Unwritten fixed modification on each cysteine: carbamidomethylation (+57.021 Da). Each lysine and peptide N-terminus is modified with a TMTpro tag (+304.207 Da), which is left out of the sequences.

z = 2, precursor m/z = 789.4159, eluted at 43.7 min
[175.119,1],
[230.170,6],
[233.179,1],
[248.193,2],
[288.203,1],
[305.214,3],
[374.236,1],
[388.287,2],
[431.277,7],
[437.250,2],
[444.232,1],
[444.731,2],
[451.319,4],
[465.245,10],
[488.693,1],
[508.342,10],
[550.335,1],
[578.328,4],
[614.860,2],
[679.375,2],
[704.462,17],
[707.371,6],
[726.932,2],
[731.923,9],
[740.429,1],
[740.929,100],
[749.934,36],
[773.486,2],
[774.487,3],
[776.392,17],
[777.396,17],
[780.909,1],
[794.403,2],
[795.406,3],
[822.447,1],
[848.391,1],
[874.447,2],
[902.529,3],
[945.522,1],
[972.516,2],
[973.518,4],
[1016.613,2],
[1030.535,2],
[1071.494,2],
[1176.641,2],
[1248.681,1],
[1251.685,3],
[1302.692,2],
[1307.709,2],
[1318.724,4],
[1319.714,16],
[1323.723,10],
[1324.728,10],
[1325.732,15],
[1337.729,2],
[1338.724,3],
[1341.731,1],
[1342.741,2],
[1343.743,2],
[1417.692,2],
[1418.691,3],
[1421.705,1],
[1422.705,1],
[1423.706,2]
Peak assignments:
* 451.319 = y1 +K
* 508.342 = y2 +G
* 704.462 = y4 +PV
* 465.245 = b1 +C
* 578.328 = b2 +L
* 707.371 = b3 +E
* 773.486 = y5-H3PO4
* 902.529 = y6-H3PO4
* 776.392 = b4-H3PO4
* 972.516 = b6-H3PO4
* 437.250 = a1
* 550.335 = a2
* 679.375 = a3
* 740.429 = p-H3PO4++
* 780.909 = p-NH3++
* 305.214 = whole tag
Peptide: CLES(ph)PVGK
Chance of being right: 99%
Other possibilities: none found
Elemental formula: C53[13C]14H115N12[15N]4O22PS | Error: -0.6 ppm | Matched intensity: 22% | Backbone bonds with an ion: 6 of 7 | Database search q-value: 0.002 | Observed mass: 1576.817 Da | Order not shown by the fragments: P5-V6

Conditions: Material from Homo sapiens was analysed. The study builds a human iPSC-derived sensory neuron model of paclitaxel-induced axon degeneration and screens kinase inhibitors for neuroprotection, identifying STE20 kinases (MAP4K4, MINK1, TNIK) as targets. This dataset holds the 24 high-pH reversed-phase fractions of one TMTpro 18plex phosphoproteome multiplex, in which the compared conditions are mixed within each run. Conditions of this sample: run type: fraction series; extract: Fe-NTA phosphopeptide enrichment; fraction: 20. Proteins were cut into peptides with trypsin. The fragmentation method was HCD, and the measurements were made on Orbitrap Ascend.